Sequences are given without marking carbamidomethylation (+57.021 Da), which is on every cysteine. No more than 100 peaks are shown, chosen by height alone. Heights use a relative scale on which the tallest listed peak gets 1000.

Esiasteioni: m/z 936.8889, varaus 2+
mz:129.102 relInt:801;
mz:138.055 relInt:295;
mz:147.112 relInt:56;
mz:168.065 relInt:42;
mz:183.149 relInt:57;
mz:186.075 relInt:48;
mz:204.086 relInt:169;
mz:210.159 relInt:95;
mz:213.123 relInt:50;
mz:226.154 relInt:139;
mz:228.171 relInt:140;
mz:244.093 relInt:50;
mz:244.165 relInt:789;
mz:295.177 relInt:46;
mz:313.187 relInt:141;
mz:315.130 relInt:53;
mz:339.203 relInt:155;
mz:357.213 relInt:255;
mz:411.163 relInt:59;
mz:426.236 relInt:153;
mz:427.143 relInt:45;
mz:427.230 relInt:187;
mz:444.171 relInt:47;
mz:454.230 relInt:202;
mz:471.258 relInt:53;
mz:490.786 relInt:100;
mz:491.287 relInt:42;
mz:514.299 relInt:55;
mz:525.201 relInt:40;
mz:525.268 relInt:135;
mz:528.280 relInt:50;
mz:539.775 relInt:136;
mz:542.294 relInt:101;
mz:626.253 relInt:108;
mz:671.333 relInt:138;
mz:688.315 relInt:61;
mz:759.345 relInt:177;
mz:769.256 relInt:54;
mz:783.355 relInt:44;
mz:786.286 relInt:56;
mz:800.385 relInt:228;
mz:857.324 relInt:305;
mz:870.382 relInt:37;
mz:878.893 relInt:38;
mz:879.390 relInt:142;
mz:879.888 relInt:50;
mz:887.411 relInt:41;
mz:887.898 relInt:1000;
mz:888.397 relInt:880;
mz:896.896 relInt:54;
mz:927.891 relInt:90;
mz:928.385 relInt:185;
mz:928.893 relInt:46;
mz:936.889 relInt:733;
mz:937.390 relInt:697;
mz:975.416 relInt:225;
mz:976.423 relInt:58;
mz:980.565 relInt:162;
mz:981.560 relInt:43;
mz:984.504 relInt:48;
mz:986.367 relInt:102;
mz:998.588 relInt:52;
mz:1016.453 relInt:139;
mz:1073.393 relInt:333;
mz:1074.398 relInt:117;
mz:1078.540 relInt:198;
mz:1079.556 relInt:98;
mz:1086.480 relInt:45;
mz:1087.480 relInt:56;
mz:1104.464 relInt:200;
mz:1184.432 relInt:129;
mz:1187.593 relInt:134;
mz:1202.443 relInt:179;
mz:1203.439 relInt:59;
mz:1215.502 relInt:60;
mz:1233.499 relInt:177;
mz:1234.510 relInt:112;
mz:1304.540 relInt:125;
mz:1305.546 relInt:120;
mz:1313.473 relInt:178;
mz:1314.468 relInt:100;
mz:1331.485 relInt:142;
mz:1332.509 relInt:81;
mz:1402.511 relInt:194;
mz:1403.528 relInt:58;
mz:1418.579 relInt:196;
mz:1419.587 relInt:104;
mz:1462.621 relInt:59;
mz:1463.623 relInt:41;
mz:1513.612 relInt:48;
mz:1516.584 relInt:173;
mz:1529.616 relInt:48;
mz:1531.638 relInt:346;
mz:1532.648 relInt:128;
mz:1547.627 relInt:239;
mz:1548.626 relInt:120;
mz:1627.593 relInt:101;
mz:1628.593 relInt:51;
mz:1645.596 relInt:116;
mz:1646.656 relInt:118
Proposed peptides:
* KVENAEESEACTNS(+79.97)PK, very high, 99%
PTMs: phosphorylation on S14
Formula: C71H118N21O34PS
Monoisotopic mass: 1871.7608 Da
Error: +1.3 ppm
Explained intensity: 84%
Order taken from the database: K1-V2
Assignments: 129.102 [y1-H2O], 147.112 [y1], 210.159 [b2-H2O], 226.154 [y2-H2O], 228.171 [b2], 244.093 [int. EN], 244.165 [y2], 313.187 [y3-H3PO4], 315.130 [int. ENA], 339.203 [b3-H2O], 357.213 [b3], 411.163 [y3], 427.230 [y4-H3PO4], 444.171 [int. ENAE], 454.230 [b4-NH3], 471.258 [b4], 514.299 [a5], 525.201 [y4], 525.268 [b5-NH3], 528.280 [y5-H3PO4], 542.294 [b5], 626.253 [y5], 671.333 [b6], 688.315 [y6-H3PO4], 759.345 [y7-H3PO4], 769.256 [y6-NH3], 783.355 [b7-NH3], 786.286 [y6], 800.385 [b7], 857.324 [y7], 870.382 [b8-NH3], 887.411 [b8], 887.898 [precursor-H3PO4^2], 888.397 [precursor-H3PO4^2 iso1], 927.891 [precursor-H2O^2], 928.385 [precursor-NH3^2], 928.893 [precursor-NH3^2 iso1], 936.889 [precursor^2], 937.390 [precursor^2 iso1], 975.416 [y9-H3PO4], 976.423 [y9-H3PO4 iso1], 986.367 [y8], 1016.453 [b9], 1073.393 [y9], 1074.398 [y9 iso1], 1087.480 [b10], 1104.464 [y10-H3PO4], 1184.432 [y10-H2O], 1202.443 [y10], 1203.439 [y10 iso1], 1233.499 [y11-H3PO4], 1234.510 [y11-H3PO4 iso1], 1304.540 [y12-H3PO4], 1305.546 [y12-H3PO4 iso1], 1313.473 [y11-H2O], 1314.468 [y11-H2O iso1], 1331.485 [y11], 1332.509 [y11 iso1], 1402.511 [y12], 1403.528 [y12 iso1], 1418.579 [y13-H3PO4], 1419.587 [y13-H3PO4 iso1], 1462.621 [b13], 1463.623 [b13 iso1], 1516.584 [y13], 1531.638 [b14-H3PO4], 1532.648 [b14-H3PO4 iso1], 1547.627 [y14-H3PO4], 1548.626 [y14-H3PO4 iso1], 1627.593 [y14-H2O], 1628.593 [y14-H2O iso1], 1645.596 [y14]

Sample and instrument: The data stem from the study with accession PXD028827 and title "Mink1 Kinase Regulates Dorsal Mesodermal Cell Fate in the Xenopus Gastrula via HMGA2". Biological source: Xenopus tropicalis. Sample conditions: material: whole embryo lysate, soluble fraction; genotype: mink1 crispant; treatment: Cas9 with mink1 sgRNA injection; time: stage 12. The data come from LTQ Orbitrap Elite.